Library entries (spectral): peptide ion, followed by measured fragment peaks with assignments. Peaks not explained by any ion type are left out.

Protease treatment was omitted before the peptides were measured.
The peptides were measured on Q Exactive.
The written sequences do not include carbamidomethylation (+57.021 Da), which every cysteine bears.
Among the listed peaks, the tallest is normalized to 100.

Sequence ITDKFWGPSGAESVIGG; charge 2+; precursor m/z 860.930
159.09 100 immonium W
187.14 25 a2
215.14 56 b2
246.15 86 y3
442.19 19 int(PSGAE)
458.26 20 b4
580.79 25 b11(2+)
587.32 23 b5-18
605.33 60 b5
688.83 26 b13(2+)
791.41 100 b6
848.43 74 b7
1032.52 20 b9
1160.57 27 b11
1358.64 29 b13-18
Match confidence: 99%